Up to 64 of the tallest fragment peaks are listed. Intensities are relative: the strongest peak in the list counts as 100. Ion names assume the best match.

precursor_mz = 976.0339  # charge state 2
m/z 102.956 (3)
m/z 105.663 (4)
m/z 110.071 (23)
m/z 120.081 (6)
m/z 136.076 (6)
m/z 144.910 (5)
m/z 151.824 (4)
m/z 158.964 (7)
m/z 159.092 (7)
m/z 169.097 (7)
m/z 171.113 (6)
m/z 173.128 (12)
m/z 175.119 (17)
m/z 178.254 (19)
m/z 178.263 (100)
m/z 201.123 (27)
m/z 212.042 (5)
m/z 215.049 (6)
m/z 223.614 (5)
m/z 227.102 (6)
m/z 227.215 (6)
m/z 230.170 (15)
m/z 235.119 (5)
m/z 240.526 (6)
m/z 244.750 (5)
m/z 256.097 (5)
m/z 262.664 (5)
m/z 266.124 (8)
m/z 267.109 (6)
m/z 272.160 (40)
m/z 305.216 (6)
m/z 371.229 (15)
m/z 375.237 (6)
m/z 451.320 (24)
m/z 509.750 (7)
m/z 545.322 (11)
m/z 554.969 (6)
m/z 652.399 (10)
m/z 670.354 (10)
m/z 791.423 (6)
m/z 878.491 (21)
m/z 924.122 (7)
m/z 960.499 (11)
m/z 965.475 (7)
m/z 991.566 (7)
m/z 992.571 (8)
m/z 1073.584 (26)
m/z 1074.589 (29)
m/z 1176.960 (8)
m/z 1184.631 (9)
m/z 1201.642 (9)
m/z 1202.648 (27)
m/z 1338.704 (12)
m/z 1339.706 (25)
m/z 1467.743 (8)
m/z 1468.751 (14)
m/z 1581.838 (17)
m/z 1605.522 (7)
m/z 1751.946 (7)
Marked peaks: H immonium (110.071); a2 (173.128); y1 (175.119); b2 (201.123); b3 (272.160); b4 (371.229); y3 (375.237); y8 (960.499); b9 (991.566); b9+i (992.571); y9 (1073.584); y9+i (1074.589); y10 (1201.642); b11-17 (1202.648); y11 (1338.704); y12 (1467.743); y12+i (1468.751)
Proposed peptide: TVAVLEHQLVEVEETVR
Confidence: high
Not ruled out: n/a
Precursor error: +5.7 ppm | Bond coverage: 10 of 16 | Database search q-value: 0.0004 | Protein match: Tripartite motif-containing protein 72 (Trim72, Q1XH17) | Order not shown by the fragments: T1-V2, V10-E14, T15-V16

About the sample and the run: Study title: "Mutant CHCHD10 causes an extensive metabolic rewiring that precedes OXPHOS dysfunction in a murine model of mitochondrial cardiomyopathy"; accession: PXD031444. Sample: Mus musculus. Conditions of this sample: material: heart. The proteins were cleaved with trypsin. Spectra were acquired by HCD fragmentation; the instrument was Orbitrap Fusion Lumos.